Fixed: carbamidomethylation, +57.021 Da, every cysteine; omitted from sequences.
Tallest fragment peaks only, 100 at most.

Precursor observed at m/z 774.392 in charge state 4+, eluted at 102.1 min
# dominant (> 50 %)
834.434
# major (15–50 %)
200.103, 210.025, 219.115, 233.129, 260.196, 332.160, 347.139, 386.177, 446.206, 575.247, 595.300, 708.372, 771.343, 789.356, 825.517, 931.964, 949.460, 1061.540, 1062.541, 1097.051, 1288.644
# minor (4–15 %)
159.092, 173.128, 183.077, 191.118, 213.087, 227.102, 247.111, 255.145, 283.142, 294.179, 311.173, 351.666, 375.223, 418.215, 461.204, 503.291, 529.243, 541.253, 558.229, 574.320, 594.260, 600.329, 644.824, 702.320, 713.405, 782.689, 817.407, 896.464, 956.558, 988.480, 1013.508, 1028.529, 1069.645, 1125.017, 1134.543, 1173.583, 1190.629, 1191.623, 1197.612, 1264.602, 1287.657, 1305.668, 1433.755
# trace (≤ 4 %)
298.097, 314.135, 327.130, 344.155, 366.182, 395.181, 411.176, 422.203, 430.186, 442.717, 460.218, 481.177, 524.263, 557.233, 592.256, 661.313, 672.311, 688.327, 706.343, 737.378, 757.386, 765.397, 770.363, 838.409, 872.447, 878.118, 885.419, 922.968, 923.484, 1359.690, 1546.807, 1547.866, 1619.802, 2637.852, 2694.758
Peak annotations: 260.196 y2 +LK | 375.223 y3 +D | 574.320 y5 +AQ | 737.378 y6 +Y | 834.434 y7 +P | 949.460 y8 +D | 1062.541 y9 +L | 1190.629 y10 +K | 1305.668 y11 +D | 1433.755 y12 +K | 1061.540 y18++ | 1097.051 y19++ +A | 200.103 b2 +AQ | 347.139 b3 +M(+15.99) | 446.206 b4 +V | 702.320 b6 +QQ | 789.356 b7 +S | 817.407 y7-NH3 | 1287.657 y11-H2O | 1288.644 y11-NH3 | 644.824 y11-NH3++ | 708.372 y12-H2O++ | 922.968 y16-NH3++ | 183.077 b2-NH3 | 557.233 b5-NH3 | 771.343 b7-H2O | 885.419 b8-NH3 | 213.087 int. DP | 219.115 int. M(+15.99)V-CO | 247.111 int. M(+15.99)V | 332.160 int. APY | 344.155 int. QQS | 460.218 int. PYAQ | 461.204 int. PYAE | 575.247 int. PYAQD | 688.327 int. PYAQDL
Ranked matches:
- AQM(+15.99)VQQSLAPYAEDLKDKLDPYAQDLK - 0.99
Molecular formula: C136H216N34O46S | Monoisotopic mass: 3093.5329 Da | Intensity explained: 58% | Bonds covered: 17 of 26 | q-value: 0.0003 | Observed mass: 3093.539 Da | Stretches of unproven order: A1-Q2, P10-L15, A23-Q24, L26-K27

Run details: The biological material was derived from Salmo salar. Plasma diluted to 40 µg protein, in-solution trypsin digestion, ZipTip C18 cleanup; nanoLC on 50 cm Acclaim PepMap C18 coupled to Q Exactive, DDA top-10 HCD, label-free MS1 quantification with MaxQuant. Sample details: material: blood plasma. Enzyme: trypsin. Acquisition was done on Q Exactive.